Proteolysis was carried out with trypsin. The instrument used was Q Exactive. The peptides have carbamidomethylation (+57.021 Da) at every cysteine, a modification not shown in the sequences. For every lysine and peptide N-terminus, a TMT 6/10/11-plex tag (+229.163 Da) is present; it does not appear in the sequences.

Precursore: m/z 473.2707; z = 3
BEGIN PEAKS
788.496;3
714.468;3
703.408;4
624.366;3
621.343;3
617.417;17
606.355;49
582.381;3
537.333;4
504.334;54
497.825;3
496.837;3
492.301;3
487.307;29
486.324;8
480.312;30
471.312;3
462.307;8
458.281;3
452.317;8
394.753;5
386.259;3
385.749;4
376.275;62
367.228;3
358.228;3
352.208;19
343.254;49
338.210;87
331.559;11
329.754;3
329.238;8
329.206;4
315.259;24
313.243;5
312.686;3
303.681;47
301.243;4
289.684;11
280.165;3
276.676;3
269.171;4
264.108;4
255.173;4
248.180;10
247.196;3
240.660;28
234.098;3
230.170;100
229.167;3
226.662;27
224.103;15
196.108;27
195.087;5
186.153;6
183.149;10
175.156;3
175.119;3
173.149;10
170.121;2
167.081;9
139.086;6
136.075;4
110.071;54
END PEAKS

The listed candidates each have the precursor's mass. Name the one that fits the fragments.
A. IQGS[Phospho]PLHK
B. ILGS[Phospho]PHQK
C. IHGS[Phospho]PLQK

Pick C, IHGS[Phospho]PLQK. A count of matched b and y ions gives 3 for A, 3 for B and 9 for C.

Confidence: very high
Explained peaks: {"imm H": 110.071, "internal-HG": 195.087, "whole tag": 230.170, "b2^2": 240.660, "b3^2": 269.171, "b4-98^2": 303.681, "a1": 315.259, "b1": 343.254, "b5-98^2": 352.208, "y1": 376.275, "a2": 452.317, "b2": 480.312, "y2-18": 486.324, "y2-17": 487.307, "y2": 504.334, "b3": 537.333, "b4-98": 606.355, "y3": 617.417, "b5-98": 703.408, "y4": 714.468}